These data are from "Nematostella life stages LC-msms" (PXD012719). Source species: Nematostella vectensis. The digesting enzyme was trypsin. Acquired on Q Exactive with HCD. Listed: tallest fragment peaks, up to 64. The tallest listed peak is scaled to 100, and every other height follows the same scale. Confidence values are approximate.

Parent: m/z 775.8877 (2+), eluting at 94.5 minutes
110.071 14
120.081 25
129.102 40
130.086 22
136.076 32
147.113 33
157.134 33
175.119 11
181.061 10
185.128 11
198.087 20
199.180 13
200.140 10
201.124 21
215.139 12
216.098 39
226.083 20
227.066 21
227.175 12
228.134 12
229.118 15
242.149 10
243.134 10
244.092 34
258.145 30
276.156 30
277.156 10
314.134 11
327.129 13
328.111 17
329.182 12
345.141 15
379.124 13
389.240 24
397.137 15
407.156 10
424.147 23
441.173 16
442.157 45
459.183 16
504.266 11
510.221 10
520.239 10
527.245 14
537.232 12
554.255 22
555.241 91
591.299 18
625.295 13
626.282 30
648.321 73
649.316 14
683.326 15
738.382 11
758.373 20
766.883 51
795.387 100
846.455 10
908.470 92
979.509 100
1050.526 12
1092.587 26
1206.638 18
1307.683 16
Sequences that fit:
1) QDTNLALFGSDIEK: almost certain, 99%
Formula: C67H107N17O25
Theoretical neutral mass: 1549.7624 Da
Intensity explained: 80%
Cleavages seen: 12 of 13
Source protein: Gelsolin-like domain-containing protein (NEMVEDRAFT_v1g177729, A7RGU9)
Residues: 13-26
Termini: one end was not made by the enzyme
Residues the ladder does not order: Q1-D2
Fragment assignments: F immonium = 120.08, y1-18 = 129.10, y1-17 = 130.09, y1 = 147.11, int. LA-28 = 157.13, int. LA = 185.13, int. NL-28 = 200.14, int. DI-28 = 201.12, int. IE-28 = 215.14, a2 = 216.10, b2-18 = 226.08, b2-17 = 227.07, int. NL = 228.13, int. DI = 229.12, int. IE = 243.13, b2 = 244.09, y2-18 = 258.15, y2 = 276.16, b3-18 = 327.13, b3-17 = 328.11, int. TNL = 329.18, b3 = 345.14, y3 = 389.24, int. FGSD = 407.16, b4-18 = 441.17, b4-17 = 442.16, b4 = 459.18, y4 = 504.27, b5-18 = 554.26, b5-17 = 555.24, y5 = 591.30, b6-18 = 625.30, b6-17 = 626.28, y6 = 648.32, b7-18 = 738.38, prec-18(2+) = 766.88, y7 = 795.39, y8 = 908.47, y9 = 979.51, y10 = 1092.59, y11 = 1206.64, y12 = 1307.68